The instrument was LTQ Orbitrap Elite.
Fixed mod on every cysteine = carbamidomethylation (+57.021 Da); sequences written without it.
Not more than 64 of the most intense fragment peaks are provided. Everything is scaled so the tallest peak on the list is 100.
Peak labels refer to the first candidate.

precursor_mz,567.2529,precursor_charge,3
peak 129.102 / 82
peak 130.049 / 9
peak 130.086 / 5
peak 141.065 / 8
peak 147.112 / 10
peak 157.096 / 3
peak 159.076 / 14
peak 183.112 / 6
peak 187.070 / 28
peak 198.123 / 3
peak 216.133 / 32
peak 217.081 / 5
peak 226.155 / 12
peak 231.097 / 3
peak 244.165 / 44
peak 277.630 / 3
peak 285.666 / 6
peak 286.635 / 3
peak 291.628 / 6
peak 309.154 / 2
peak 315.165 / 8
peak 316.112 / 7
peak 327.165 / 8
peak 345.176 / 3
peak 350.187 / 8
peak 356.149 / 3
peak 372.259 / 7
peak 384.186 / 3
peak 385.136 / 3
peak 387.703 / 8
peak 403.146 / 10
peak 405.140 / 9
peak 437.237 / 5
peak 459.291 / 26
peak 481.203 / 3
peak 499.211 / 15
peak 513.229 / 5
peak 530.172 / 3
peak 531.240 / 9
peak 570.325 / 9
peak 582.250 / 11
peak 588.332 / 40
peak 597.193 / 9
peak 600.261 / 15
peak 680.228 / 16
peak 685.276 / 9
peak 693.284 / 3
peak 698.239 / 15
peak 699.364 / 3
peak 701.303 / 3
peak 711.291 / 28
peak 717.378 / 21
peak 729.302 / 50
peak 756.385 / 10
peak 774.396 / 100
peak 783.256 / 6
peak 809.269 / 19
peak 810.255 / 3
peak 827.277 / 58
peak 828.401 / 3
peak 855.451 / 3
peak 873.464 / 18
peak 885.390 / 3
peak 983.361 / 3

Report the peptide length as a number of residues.
15 residues in total.

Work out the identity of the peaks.
129.102 y1-H2O, 130.086 y1-NH3, 147.112 y1, 157.096 internal VG, 159.076 internal AD-CO, 183.112 b2-NH3, 187.070 internal AD, 198.123 internal SK-H2O, 216.133 internal SK, 217.081 internal DT, 226.155 y2-H2O, 231.097 internal TE, 244.165 y2, 285.666 y5-H2O 2+, 315.165 b3, 316.112 internal GEE, 327.165 internal ESK-H2O, 345.176 internal ESK, 350.187 y6-H2O 2+, 372.259 y3, 384.186 b4-H3PO4, 387.703 y7 2+, 403.146 internal GEES, 405.140 b7-H2O 2+, 437.237 y8 2+, 459.291 y4, 499.211 b5-H3PO4, 570.325 y5-H2O, 588.332 y5, 597.193 b5, 600.261 b6-H3PO4, 680.228 b6-H2O, 693.284 y12 2+, 698.239 b6, 699.364 y6-H2O, 717.378 y6, 729.302 b7-H3PO4, 756.385 y7-H2O, 774.396 y7, 809.269 b7-H2O, 810.255 b7-NH3, 827.277 b7, 855.451 y8-H2O, 873.464 y8, 885.390 b9-H3PO4, 983.361 b9

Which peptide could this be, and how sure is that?
KADS[Phospho]DTEVGEESKPK
P(correct): 99%
Not ruled out: none found